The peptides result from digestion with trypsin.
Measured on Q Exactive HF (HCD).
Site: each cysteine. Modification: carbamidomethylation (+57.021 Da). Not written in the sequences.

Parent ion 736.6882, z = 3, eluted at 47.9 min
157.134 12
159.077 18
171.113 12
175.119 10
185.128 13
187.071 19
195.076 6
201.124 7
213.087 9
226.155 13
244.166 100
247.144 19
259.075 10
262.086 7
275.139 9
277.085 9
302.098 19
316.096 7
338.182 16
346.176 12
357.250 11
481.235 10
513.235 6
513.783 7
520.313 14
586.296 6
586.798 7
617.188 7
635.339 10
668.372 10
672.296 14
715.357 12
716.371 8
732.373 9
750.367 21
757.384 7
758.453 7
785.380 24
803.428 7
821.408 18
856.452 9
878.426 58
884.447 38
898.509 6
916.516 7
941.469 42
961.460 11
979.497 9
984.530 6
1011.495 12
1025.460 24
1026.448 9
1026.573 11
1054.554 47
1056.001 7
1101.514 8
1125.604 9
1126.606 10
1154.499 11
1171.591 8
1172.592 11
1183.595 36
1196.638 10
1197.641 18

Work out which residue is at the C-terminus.
Residue: lysine (K).

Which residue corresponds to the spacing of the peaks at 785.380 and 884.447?
Gap of 99.067 observed, consistent with residue mass 99.068 for valine (V).

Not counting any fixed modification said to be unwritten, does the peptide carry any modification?
Yes, it has oxidation on M12.

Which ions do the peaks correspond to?
mz,ion
244.17,y2
357.25,y3
520.31,y4
635.34,y5
750.37,y6
821.41,y7
878.43,y8
1025.46,y9
513.24,y9++
1154.50,y10
1011.50,y18++
187.07,b2
302.10,b3
672.30,b6
785.38,b7
884.45,b8
941.47,b9
1054.55,b10
1183.60,b11
226.16,y2-H2O
961.46,y9-CH4SO
481.24,y9-CH4SO++
979.50,y18-CH4SO++
159.08,a2
757.38,a7
856.45,a8
715.36,parent-CH4SO+++
171.11,internal-GL
259.08,internal-EM[Oxidation]-H2O
277.09,internal-EM[Oxidation]

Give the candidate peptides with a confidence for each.
GEDVDRIVGLEM[Oxidation]GADDYLPK (very high, 99%)

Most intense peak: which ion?
The ion at m/z 244.166 is y2, corresponding to the last 2 residues (PK), charge 1+.

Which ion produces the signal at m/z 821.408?
The identity of the m/z 821.408 peak is y7: the last 7 residues (ADDYLPK), charge 1+.